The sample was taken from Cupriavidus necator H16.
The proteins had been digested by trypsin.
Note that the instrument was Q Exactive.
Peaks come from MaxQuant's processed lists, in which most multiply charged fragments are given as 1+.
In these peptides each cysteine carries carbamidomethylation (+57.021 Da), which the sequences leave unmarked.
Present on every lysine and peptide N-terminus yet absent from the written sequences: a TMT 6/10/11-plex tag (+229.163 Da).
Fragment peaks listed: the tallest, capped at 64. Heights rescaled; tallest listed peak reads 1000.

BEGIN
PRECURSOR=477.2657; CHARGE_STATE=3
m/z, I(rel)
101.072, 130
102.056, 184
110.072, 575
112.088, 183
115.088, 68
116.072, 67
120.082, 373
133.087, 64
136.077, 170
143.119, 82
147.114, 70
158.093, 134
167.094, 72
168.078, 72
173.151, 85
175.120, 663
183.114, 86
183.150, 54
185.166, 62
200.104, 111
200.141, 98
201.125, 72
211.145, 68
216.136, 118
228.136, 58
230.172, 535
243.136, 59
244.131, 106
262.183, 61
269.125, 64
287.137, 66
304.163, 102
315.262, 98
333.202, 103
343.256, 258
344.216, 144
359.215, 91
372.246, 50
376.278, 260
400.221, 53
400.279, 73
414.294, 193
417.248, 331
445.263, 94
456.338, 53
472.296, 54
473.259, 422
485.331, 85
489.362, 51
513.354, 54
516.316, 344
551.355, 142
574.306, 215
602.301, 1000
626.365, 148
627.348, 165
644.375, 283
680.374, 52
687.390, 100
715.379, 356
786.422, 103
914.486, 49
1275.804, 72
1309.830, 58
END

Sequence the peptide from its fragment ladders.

In neutral form, the 3+ precursor at m/z 477.2657 has a mass of 1428.775 Da.

y ions, from the C-terminus, starting at water plus a proton (19.018):
y1 175.120: +156.102 = R
y2 304.163: +129.043 = E
y3 417.248: +113.085 = L/I
y4 516.316: +99.068 = V
y5 644.375: +128.059 = Q
Gap between the last y ion and the whole peptide (MH+): 785.41 = unidentified residues

Starting from a proton (1.007), the b series reads from the N-terminus:
b1 344.216: +343.209 = N with the terminal +229.16
b2 473.259: +129.043 = E
b3 602.301: +129.042 = E
b4 715.379: +113.078 = L/I
b5 786.422: +71.043 = A
b6 914.486: +128.064 = Q

Record: peptide NEELAQVLER, matched; mass 1428.778 Da, calculated. These steps cannot tell L from I.

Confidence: 99%
Ion assignments: 101.072 Imm-Q, 102.056 Imm-E, 112.088 Imm-R-NH3, 158.093 y1-NH3, 175.120 y1, 200.104 int(AQ), 200.141 int(QV-CO), 228.136 int(QV), 230.172 tag ion, 243.136 int(EL), 287.137 y2-NH3, 304.163 y2, 344.216 b1, 400.221 y3-NH3, 417.248 y3, 445.263 a2, 473.259 b2, 516.316 y4, 574.306 a3, 602.301 b3, 626.365 y5-H2O, 627.348 y5-NH3, 644.375 y5, 687.390 a4, 715.379 b4, 786.422 b5, 914.486 b6